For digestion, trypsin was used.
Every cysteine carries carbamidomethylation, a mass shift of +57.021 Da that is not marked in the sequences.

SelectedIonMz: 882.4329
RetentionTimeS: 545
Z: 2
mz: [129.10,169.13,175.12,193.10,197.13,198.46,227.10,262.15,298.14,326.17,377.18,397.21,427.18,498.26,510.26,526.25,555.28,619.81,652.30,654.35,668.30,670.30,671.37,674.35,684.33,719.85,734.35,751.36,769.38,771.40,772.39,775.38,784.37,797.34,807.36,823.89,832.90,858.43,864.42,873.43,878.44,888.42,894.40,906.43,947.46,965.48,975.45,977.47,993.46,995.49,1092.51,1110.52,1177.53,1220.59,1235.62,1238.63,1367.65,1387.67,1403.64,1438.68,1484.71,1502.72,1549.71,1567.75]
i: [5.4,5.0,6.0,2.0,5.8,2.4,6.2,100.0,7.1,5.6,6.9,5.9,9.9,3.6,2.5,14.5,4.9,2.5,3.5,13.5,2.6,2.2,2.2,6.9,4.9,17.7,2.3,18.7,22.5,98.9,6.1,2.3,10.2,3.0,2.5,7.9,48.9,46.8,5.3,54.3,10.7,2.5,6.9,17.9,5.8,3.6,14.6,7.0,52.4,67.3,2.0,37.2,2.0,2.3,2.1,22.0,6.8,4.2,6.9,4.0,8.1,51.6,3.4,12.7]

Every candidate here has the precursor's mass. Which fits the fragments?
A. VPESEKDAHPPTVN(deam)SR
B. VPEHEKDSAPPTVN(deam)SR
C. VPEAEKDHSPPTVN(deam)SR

C, i.e. VPEAEKDHSPPTVN(deam)SR. b and y ions matched: 15 for A, 15 for B and 28 for C.

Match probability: 99%
Fragment ions: a2 169.13, y1 175.12, b2 197.13, internal PE 227.10, y2 262.15, internal PEA 298.14, b3 326.17, y3 377.18, b4 397.21, internal PEAE 427.18, y9^2 498.26, internal PPTVN(deam) 510.26, b5 526.25, internal PEAEK 555.28, y11^2 619.81, b6 654.35, internal PEAEKD 670.30, y6 674.35, y12^2 684.33, y13^2 719.85, b7-H2O 751.36, b7 769.38, y7 771.40, y14-H2O^2 775.38, y14^2 784.37, y15-H2O^2 823.89, y15^2 832.90, y8 858.43, precursor-H2O^2 873.43, a8 878.44, b8-H2O 888.42, b8 906.43, b9-H2O 975.45, y9-H2O 977.47, b9 993.46, y9 995.49, y10-H2O 1092.51, y10 1110.52, y11-H2O 1220.59, y11 1238.63, y12 1367.65, b13 1387.67, y13 1438.68, b14-H2O 1484.71, b14 1502.72, y14-H2O 1549.71, y14 1567.75